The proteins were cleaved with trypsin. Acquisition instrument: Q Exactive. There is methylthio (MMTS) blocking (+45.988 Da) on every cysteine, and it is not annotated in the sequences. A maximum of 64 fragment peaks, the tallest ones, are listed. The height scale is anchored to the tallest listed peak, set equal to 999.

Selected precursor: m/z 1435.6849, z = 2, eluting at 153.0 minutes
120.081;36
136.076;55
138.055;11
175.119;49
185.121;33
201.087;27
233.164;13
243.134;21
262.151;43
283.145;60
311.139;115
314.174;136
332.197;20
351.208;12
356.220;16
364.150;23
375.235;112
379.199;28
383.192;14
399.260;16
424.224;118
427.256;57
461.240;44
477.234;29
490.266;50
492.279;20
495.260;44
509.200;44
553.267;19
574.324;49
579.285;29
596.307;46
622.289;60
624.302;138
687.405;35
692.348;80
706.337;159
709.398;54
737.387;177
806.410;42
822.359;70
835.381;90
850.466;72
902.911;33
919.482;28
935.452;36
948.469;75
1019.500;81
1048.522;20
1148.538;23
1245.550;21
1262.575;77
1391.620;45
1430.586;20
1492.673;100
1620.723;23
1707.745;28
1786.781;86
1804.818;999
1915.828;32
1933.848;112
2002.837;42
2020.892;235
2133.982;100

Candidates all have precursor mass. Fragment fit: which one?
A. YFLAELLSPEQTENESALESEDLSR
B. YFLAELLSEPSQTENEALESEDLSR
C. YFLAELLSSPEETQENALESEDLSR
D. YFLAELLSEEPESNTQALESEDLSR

Answer: B
Matched fragment ions of the b and y series: 18 for A, 24 for B, 19 for C and 19 for D.

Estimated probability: 99%
Fragment ions: immonium F (120.081), immonium Y (136.076), y1 (175.119), int(AE) (201.087), int(EL) (243.134), y2 (262.151), a2 (283.145), b2 (311.139), int(FLA) (332.197), int(ELL) (356.220), y3 (375.235), b3 (424.224), int(LAEL) (427.256), int(FLAE) (461.240), y4 (490.266), b4 (495.260), a5 (596.307), b5 (624.302), y6 (706.337), b6 (737.387), y7 (835.381), b7 (850.466), y16²⁺ (902.911), y8 (948.469), y9 (1019.500), y10 (1148.538), y11-NH3 (1245.550), y11 (1262.575), y12 (1391.620), y13 (1492.673), y14 (1620.723), y16 (1804.818), y17 (1933.848), y18 (2020.892), y19 (2133.982)